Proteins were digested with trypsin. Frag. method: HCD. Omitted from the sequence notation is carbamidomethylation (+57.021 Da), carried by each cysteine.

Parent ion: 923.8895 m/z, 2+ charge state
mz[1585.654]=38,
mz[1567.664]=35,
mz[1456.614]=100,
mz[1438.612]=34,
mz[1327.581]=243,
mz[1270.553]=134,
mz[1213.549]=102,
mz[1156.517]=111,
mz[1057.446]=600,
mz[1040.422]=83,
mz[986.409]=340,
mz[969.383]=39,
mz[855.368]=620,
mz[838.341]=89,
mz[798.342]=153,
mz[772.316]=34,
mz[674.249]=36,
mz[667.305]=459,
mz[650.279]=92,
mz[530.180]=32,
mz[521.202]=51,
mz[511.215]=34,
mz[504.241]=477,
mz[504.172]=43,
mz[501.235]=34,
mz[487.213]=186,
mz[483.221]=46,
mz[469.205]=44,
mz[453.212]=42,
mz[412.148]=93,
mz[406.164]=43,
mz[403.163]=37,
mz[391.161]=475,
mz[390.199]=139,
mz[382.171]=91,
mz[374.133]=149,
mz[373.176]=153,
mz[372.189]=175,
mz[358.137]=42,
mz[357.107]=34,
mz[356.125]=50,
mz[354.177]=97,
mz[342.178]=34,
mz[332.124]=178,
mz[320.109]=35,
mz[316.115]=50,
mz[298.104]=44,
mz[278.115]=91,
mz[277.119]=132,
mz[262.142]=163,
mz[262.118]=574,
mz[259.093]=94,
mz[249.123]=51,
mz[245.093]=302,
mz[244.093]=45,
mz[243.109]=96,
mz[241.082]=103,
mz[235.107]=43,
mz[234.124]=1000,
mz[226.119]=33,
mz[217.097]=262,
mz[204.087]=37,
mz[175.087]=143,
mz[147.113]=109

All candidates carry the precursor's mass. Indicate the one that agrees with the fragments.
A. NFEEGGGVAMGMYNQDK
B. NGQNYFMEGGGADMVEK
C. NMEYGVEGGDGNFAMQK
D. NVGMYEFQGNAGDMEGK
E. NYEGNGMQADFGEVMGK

A, sequence NFEEGGGVAMGMYNQDK.

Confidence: confident
Peak assignments: y1 = 147.113, a2 = 234.124, internal EE-H2O = 241.082, internal NQ = 243.109, internal QD = 244.093, b2-NH3 = 245.093, internal FE-CO = 249.123, internal EE = 259.093, b2 = 262.118, y2 = 262.142, internal FE = 277.119, internal YN = 278.115, internal EEG-H2O = 298.104, internal EEG = 316.115, internal MGM = 320.109, internal NQD = 358.137, y3-H2O = 372.189, y3-NH3 = 373.176, b3-NH3 = 374.133, y3 = 390.199, b3 = 391.161, internal FEE = 406.164, y4-NH3 = 487.213, y4 = 504.241, internal YNQD = 521.202, y5-NH3 = 650.279, y5 = 667.305, b7-NH3 = 674.249, b8-H2O = 772.316, y6 = 798.342, y7-NH3 = 838.341, y7 = 855.368, y8-NH3 = 969.383, y8 = 986.409, y9-NH3 = 1040.422, y9 = 1057.446, y10 = 1156.517, y11 = 1213.549, y12 = 1270.553, y13 = 1327.581, y14-H2O = 1438.612, y14 = 1456.614, y15-H2O = 1567.664, b15 = 1585.654